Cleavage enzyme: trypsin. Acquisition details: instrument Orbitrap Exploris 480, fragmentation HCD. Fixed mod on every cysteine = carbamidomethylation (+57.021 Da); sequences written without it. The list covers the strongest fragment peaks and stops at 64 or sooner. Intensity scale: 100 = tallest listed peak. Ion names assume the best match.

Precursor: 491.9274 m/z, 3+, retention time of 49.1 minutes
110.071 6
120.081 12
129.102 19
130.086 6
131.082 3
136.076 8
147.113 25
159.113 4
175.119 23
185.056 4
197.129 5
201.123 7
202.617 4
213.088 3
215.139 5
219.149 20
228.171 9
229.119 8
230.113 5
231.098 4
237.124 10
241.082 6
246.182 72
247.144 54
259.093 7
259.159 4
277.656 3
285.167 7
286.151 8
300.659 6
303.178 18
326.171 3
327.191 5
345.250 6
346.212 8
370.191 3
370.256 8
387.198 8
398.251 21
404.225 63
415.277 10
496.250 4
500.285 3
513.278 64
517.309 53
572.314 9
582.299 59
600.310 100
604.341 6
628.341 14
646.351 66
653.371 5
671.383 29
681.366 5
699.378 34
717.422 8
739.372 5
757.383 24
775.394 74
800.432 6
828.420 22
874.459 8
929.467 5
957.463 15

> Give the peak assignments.
175.119 [y1 +R]; 303.178 [y2 +Q]; 404.225 [y3 +T]; 202.617 [y3++]; 517.309 [y4 +L]; 259.159 [y4++]; 646.351 [y5 +E]; 775.394 [y6 +E]; 874.459 [y7 +V]; 285.167 [b3 +RAG]; 398.251 [b4 +I]; 513.278 [b5 +N[Deamidated]]; 600.310 [b6 +S]; 300.659 [b6++]; 699.378 [b7 +V]; 828.420 [b8 +E]; 957.463 [b9 +E]; 286.151 [y2-NH3]; 387.198 [y3-NH3]; 500.285 [y4-NH3]; 628.341 [y5-H2O]; 757.383 [y6-H2O]; 496.250 [b5-NH3]; 582.299 [b6-H2O]; 681.366 [b7-H2O]; 370.256 [a4]; 572.314 [a6]; 671.383 [a7]; 929.467 [a9]; 197.129 [internal LT-H2O]; 201.123 [internal IN[Deamidated]-CO]; 215.139 [internal LT]; 229.119 [internal IN[Deamidated]]; 230.113 [internal TQ]; 231.098 [internal EE-CO]; 241.082 [internal EE-H2O]; 259.093 [internal EE]

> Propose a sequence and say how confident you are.
RAGIN[Deamidated]SVEELTQR, probability 99%